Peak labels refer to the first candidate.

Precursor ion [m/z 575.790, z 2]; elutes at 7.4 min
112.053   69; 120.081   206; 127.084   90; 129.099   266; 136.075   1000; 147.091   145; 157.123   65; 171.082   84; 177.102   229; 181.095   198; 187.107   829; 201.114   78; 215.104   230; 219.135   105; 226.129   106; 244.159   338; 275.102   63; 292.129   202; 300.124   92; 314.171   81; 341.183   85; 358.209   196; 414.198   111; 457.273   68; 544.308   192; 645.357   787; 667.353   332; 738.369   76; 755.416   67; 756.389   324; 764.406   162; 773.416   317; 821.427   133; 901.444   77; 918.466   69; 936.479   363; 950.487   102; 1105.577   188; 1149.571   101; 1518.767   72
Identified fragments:
y3	358.209
y4	457.273
y5	544.308
y6	645.357
y7	773.416
y8	936.479
b2	215.104
y3-NH3	341.183
y7-NH3	756.389
y8-H2O	918.466
a2	187.107
internal YQ	292.129
immonium Y	136.075
Sequence: DVYQTSVNPK
Estimated confidence: 99%
Formula: C50H79N13O18 | Calculated mass: 1149.5666 Da | Neutral mass: 1149.565 Da

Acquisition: The protease used was trypsin.